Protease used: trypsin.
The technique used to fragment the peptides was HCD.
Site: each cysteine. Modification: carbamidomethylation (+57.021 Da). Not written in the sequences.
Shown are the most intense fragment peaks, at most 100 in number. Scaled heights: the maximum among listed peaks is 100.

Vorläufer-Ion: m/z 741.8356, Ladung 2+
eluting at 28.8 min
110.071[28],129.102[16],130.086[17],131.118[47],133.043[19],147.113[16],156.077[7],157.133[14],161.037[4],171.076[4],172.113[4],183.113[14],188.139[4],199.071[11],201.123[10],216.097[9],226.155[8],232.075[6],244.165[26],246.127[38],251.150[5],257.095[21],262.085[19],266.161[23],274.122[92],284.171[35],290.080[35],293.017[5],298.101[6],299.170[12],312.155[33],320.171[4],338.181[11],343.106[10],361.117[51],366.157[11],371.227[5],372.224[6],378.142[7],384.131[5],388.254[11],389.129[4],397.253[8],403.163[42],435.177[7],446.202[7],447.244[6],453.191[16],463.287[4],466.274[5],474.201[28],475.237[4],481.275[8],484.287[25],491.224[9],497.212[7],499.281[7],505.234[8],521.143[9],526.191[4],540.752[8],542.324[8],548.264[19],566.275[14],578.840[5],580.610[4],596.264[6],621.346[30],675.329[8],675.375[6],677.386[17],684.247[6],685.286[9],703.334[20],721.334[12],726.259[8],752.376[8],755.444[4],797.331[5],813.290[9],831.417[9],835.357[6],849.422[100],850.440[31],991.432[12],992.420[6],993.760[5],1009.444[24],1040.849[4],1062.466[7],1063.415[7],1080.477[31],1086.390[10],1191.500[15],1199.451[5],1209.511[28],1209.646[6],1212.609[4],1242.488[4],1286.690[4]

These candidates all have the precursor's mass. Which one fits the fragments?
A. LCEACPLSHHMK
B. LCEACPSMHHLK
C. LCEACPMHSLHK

Choose C, LCEACPMHSLHK. The b and y ions that match come to 8 for A, 9 for B and 12 for C.

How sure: 0.99
Identified fragments:
110.071  Imm-H
129.102  y1-H2O
130.086  y1-NH3
133.043  Imm-C(cam)
147.113  y1
246.127  a2
266.161  y2-H2O
274.122  b2
284.171  y2
320.171  int(HSL-H2O)
338.181  int(HSL)
343.106  int(CEA-H2O)
361.117  int(CEA)
366.157  int(PMH)
389.129  int(CPM)
397.253  y3
403.163  b3
446.202  a4
453.191  int(PMHS)
466.274  y4-H2O
474.201  b4
475.237  int(HSLH)
484.287  y4
505.234  y8^2+
521.143  int(CEAC)
526.191  int(CPMH)
540.752  y9^2+
566.275  int(PMHSL)
596.264  y10-H2O^2+
621.346  y5
685.286  y11^2+
703.334  int(PMHSLH)
752.376  y6